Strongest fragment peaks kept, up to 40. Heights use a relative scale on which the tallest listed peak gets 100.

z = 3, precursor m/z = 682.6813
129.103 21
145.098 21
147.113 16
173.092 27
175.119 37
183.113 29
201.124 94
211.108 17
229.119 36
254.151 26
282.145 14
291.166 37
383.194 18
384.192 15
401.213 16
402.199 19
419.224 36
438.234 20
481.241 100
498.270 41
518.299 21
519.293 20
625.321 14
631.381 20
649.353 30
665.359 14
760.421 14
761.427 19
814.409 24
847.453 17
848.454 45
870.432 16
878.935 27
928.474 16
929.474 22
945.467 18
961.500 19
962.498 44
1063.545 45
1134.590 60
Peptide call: [+43.0058]-EELNREVATNSELVQSGK
Confidence: 90%
PTMs: carbamylation on the N-terminus | Molecular formula: C83H140N26O34 | Monoisotopic mass: 2045.0025 Da | Mass error: +9.5 ppm | Explained intensity: 24% | Neutral mass: 2045.022 Da | Order taken from the database: E1-T9, S16-G17
Peak assignments:
129.103  y1-H2O
147.113  y1
291.166  y3
401.213  y4-H2O
402.199  y4-NH3
419.224  y4
518.299  y5
631.381  y6
760.421  y7
814.409  b14^2
847.453  y8
928.474  y17-H2O^2
961.500  y9

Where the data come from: Derived from Homo sapiens. How were the ions fragmented? By HCD.